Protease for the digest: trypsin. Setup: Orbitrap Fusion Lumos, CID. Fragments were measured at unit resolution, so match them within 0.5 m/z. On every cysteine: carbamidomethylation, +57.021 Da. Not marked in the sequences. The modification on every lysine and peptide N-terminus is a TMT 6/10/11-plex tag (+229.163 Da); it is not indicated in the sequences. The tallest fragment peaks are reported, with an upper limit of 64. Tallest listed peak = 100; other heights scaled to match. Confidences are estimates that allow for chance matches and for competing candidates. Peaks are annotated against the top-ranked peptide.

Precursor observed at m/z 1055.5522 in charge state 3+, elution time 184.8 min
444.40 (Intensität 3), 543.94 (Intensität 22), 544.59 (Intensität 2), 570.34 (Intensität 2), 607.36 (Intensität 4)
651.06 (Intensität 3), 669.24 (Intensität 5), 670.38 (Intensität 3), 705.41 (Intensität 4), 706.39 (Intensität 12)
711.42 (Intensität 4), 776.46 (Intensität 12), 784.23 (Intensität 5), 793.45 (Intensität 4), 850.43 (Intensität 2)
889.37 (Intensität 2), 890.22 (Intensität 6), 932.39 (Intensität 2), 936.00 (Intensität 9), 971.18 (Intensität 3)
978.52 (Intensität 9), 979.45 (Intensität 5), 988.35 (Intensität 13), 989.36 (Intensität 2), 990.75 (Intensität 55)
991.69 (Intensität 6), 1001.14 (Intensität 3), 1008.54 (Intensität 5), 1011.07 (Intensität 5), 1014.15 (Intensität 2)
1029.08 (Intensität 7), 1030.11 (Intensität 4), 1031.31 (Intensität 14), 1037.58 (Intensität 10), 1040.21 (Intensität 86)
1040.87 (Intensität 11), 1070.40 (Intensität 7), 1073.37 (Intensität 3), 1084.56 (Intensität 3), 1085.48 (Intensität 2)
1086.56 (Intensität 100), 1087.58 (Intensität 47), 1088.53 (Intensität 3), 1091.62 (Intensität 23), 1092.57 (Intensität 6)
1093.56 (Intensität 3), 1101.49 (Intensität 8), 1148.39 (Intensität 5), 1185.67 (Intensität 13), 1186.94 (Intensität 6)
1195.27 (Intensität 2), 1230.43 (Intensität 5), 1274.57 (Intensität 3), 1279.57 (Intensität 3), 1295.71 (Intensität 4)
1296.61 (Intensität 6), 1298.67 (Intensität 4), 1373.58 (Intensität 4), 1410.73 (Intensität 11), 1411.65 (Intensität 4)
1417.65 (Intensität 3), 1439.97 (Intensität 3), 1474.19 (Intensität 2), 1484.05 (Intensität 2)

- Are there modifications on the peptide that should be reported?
  Yes. Present: oxidation on M10.

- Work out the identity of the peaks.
  1086.56: y9, 1040.21: b18²⁺, 990.75: b17²⁺, 1087.58: y9 13C, 1091.62: b8, 543.94: y9²⁺, 1031.31: b18-H2O²⁺, 1185.67: y10, 776.46: y5, 706.39: b4, 1410.73: b11, 1037.58: y19²⁺, 978.52: b7, 1092.57: b8 13C, 979.45: b7 13C, 1295.71: b10, 705.41: y4, 1298.67: y11, 607.36: b3, 1411.65: b11 13C, 793.45: b5, 1417.65: y26²⁺, 1279.57: y24²⁺, 444.40: b2, 850.43: b6, 1195.27: b22²⁺

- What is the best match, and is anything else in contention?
  * TIYVSGQIGM(ox)DPSSGQLVPGGVAEEAK, very strong, 99%

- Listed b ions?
  b2, b3, b4, b5, b6, b7, b8, b10, b11, b17, b18 and b22.